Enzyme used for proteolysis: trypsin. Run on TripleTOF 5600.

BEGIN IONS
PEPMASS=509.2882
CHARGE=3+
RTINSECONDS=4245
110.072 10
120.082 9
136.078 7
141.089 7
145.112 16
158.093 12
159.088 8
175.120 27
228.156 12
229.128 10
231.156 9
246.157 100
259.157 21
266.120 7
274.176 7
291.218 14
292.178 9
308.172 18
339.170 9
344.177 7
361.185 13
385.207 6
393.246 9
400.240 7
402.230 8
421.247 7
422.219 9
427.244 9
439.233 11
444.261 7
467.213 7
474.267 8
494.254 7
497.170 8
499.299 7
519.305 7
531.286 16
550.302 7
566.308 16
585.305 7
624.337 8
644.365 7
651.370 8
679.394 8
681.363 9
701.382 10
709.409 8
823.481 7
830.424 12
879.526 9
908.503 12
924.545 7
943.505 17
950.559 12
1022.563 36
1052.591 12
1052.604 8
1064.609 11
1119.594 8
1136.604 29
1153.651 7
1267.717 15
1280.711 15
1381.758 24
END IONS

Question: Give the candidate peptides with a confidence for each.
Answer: (+144.10)-NPARLEGLGLDAR, almost certain, 99%

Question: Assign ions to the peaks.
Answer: 158.09 = y1-NH3, 175.12 = y1, 229.13 = y2-NH3, 231.16 = a1, 246.16 = y2, 259.16 = b1, 292.18 = b4++, 361.19 = y3, 427.24 = b3, 474.27 = y4, 531.29 = y5, 566.31 = b4-NH3, 644.37 = y6, 679.39 = b5-NH3, 701.38 = y7, 830.42 = y8, 943.51 = y9, 1052.59 = b9, 1153.65 = y11-NH3, 1267.72 = y12, 1280.71 = b11